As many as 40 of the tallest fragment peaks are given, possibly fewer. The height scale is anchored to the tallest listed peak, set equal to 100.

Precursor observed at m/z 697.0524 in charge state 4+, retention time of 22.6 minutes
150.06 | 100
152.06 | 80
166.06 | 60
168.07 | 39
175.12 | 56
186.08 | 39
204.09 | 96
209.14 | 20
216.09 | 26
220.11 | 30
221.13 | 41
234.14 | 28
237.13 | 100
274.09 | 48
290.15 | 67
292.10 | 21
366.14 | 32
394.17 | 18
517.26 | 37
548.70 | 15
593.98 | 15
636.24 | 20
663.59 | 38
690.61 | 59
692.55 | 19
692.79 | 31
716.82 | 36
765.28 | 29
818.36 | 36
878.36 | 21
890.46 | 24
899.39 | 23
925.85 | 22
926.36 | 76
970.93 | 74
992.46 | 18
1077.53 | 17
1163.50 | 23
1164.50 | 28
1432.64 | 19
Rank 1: TFAHEVGHNFGSPHDSGTEC[+57.0215]TPGESK (about even)
Observed mass: 2784.180 Da
Peak labels: 220.11 [b4-18^2]; 221.13 [a2]; 234.14 [y2]; 517.26 [y5]; 692.55 [p-18^4]; 692.79 [p-17^4]

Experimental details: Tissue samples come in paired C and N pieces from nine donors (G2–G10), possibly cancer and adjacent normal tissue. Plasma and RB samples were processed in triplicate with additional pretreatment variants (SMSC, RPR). Protein cleavage by trypsin. Fragmentation method: HCD.